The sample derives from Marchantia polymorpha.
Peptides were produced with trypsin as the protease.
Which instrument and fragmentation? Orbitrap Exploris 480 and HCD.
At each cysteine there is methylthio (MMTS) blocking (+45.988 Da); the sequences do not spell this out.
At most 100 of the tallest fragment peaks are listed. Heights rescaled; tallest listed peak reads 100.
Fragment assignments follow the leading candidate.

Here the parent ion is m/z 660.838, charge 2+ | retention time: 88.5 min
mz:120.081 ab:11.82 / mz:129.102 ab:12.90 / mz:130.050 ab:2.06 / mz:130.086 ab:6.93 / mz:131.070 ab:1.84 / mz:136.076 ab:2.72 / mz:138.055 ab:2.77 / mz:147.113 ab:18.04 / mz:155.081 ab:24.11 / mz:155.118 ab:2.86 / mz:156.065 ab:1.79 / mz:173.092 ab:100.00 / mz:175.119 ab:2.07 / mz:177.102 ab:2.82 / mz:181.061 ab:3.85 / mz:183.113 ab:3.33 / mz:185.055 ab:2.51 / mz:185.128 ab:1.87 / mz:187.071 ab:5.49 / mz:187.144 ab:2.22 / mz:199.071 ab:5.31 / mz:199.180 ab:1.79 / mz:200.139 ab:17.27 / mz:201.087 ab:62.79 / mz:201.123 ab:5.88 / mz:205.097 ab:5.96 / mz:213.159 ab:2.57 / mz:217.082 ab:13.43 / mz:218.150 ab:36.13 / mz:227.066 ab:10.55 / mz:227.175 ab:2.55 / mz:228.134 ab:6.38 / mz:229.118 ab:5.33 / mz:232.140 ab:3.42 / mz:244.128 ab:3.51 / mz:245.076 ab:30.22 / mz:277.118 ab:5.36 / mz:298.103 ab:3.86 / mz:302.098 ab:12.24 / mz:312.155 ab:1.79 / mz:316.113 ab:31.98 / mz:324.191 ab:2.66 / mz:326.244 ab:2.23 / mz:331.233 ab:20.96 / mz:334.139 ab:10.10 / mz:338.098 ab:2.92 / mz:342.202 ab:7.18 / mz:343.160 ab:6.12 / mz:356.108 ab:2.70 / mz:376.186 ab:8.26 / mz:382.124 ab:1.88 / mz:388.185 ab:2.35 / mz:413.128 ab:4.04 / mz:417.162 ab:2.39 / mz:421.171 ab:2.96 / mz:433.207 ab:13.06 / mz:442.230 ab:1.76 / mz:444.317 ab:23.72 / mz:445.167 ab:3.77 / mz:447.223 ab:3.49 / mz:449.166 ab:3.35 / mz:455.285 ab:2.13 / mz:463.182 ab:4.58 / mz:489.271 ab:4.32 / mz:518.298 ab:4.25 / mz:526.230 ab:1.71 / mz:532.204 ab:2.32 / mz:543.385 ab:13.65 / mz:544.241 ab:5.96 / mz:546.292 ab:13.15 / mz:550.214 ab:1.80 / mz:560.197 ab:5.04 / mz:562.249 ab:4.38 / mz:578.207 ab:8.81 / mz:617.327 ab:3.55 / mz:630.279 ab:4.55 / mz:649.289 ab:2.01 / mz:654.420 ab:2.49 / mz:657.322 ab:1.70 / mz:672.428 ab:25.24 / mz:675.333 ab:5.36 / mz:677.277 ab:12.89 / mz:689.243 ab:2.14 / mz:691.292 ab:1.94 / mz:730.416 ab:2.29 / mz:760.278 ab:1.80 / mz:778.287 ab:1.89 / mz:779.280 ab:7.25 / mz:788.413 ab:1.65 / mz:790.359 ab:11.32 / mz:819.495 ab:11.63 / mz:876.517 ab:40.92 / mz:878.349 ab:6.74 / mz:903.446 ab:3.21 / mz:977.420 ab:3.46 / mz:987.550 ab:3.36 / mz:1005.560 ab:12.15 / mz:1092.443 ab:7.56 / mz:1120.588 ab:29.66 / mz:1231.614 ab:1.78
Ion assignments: 147.113 is y1 +K, 218.150 is y2 +A, 331.233 is y3 +I, 444.317 is y4 +L, 543.385 is y5 +V, 672.428 is y6 +E, 819.495 is y7 +F, 876.517 is y8 +G, 1005.560 is y9 +E, 1120.588 is y10 +D, 201.087 is b2 +AE, 316.113 is b3 +D, 778.287 is b7, 129.102 is y1-H2O, 130.086 is y1-NH3, 200.139 is y2-H2O, 201.123 is y2-NH3, 654.420 is y6-H2O, 987.550 is y9-H2O, 1231.614 is y11-H2O, 298.103 is b3-H2O, 760.278 is b7-H2O, 173.092 is a2, 177.102 is internal-GF-CO, 185.128 is internal-IA, 187.071 is internal-EG, 199.180 is internal-LI-CO, 205.097 is internal-GF, 213.159 is internal-VL, 217.082 is internal-ED-CO, 227.066 is internal-ED-H2O, 227.175 is internal-LI, 229.118 is internal-EV, 245.076 is internal-ED, 277.118 is internal-FE, 302.098 is internal-DEG, 324.191 is internal-EVL-H2O, 326.244 is internal-VLI, 334.139 is internal-EGF, 342.202 is internal-EVL, 376.186 is internal-FEV, 433.207 is internal-GFEV, 449.166 is internal-DEGF, 455.285 is internal-EVLI, 463.182 is internal-EGFE, 489.271 is internal-FEVL, 120.081 is F immonium
Hits: {"AEDEGFEVLIAK": "secure"}
Elemental formula: C59H93N13O21 | Matched intensity: 74% | Bonds covered: 10 of 11 | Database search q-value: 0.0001 | Protein match: Dihydrolipoyl dehydrogenase (AXG93_369s1030, A0A176VSI1) | Residues: 471-482 | Protein's organism: Marchantia polymorpha | Stretches of unproven order: A1-E2